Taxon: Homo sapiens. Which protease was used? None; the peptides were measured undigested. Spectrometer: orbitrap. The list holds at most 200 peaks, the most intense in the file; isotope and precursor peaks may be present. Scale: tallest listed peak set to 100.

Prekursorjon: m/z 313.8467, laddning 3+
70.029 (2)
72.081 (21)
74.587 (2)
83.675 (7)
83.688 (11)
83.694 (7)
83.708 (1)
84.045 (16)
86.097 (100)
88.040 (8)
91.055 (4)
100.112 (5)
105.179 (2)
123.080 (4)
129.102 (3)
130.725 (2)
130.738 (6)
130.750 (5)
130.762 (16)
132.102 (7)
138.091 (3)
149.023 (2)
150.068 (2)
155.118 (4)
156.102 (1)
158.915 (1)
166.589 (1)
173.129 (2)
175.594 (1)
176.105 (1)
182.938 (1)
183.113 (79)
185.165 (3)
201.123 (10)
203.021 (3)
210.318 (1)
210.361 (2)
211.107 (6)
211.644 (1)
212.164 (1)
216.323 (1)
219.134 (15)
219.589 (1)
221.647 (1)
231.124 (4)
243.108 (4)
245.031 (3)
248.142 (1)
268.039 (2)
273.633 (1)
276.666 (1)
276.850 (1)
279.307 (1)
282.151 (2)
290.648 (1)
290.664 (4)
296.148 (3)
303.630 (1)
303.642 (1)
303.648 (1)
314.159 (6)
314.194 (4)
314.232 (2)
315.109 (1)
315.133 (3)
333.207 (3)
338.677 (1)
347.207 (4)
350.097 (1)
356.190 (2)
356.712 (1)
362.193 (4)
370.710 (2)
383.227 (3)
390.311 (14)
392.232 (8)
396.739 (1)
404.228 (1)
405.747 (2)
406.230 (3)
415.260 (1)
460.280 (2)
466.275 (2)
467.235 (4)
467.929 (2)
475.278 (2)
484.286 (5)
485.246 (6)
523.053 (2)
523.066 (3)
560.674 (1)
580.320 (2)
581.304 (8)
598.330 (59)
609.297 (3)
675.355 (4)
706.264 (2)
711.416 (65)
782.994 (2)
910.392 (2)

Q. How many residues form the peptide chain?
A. 8 residues in total.

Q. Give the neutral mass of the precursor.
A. By the relation M = (m/z − 1.00728) × 3, M is 938.518 Da.

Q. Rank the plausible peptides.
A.
1. EVLNKHSL	firm, 99%

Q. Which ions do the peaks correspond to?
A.
72.08,imm. V
84.05,imm. E-H2O
86.10,imm. L/I
132.10,y1
201.12,a2
211.11,b2-H2O
219.13,y2
290.66,y5-H2O++
347.21,y6-H2O++
356.19,y3
396.74,y7-H2O++
405.75,y7++
466.28,y4-H2O
467.24,int(NKHS)
484.29,y4
580.32,y5-H2O
581.30,y5-NH3
598.33,y5
711.42,y6

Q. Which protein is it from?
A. Heterogeneous nuclear ribonucleoprotein M (HNRNPM, P52272), residues 130 to 137.

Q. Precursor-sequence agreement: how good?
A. Calculated m/z: 313.8468; error: -0.3 ppm.

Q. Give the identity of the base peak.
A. m/z 86.097, ion imm. L/I, the immonium ion of leucine or isoleucine.

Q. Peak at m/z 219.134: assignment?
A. It is y2 at m/z 219.134: the last 2 residues (SL), charge 1+.